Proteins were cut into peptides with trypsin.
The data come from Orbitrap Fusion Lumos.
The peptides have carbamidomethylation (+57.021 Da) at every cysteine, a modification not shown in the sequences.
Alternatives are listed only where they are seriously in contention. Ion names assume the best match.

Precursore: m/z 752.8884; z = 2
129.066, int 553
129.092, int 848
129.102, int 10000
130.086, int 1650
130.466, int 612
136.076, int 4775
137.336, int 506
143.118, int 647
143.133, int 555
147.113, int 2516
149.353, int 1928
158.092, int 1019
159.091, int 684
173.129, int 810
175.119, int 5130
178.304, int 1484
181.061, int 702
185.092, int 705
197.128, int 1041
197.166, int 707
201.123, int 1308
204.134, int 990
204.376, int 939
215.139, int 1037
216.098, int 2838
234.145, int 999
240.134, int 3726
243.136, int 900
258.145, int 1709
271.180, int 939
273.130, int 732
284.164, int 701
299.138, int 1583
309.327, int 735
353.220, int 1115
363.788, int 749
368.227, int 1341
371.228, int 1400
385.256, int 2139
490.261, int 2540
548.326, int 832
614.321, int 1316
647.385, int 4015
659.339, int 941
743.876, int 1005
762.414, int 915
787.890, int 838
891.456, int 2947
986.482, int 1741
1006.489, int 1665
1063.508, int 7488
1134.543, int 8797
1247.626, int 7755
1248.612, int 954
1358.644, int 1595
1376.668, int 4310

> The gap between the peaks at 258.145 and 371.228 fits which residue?
The gap equals 113.083 and corresponds to leucine or isoleucine (L/I), which has a residue mass of 113.084.

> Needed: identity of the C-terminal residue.
Arginine [R].

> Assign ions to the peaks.
129.066	AG internal
136.076	Y immonium
158.092	y1-NH3
175.119	y1
215.139	EL-CO internal
240.134	b2-H2O
243.136	EL internal
258.145	b2
353.220	b3-H2O
368.227	y3-NH3
371.228	b3
385.256	y3
647.385	y5
743.876	parent-H2O^2
762.414	y6
891.456	y7
1006.489	y8
1063.508	y9
1134.543	y10
1247.626	y11
1376.668	y12

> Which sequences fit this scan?
KELAGDEDVYPLR
Est. probability: 99%

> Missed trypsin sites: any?
The chain stayed uncut after K1, which makes 1.

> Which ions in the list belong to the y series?
y1, y3, y5, y6, y7, y8, y9, y10, y11 and y12.